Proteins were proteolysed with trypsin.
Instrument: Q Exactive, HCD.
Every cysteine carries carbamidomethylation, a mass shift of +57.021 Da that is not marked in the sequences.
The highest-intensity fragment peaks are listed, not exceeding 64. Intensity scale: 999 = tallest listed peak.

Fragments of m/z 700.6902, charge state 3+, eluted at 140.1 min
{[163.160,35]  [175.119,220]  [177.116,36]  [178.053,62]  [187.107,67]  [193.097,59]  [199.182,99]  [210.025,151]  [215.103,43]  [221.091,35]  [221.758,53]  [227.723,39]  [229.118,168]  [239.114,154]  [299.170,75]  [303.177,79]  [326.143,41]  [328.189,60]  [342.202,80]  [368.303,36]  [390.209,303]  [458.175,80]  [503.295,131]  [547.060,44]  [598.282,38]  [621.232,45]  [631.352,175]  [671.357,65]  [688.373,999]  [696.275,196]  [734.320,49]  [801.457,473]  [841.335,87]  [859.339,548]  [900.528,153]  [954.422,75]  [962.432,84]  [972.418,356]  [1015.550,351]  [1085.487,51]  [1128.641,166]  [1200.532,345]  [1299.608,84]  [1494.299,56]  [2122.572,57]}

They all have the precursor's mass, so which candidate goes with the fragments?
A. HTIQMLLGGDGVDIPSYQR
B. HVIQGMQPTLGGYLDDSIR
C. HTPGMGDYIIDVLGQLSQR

Answer: C

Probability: 0.99
What each peak is: 175.119 (y1); 303.177 (y2); 390.209 (y3); 503.295 (y4); 631.352 (y5); 688.373 (y6); 801.457 (y7); 900.528 (y8); 1015.550 (y9); 1128.641 (y10); 239.114 (b2); 696.275 (b7); 859.339 (b8); 972.418 (b9); 1200.532 (b11); 1299.608 (b12); 841.335 (b8-H2O); 954.422 (b9-H2O); 187.107 (internal DV-CO); 215.103 (internal DV); 229.118 (internal ID); 299.170 (internal LGQ); 328.189 (internal IDV); 342.202 (internal IID); 621.232 (internal PGMGDY)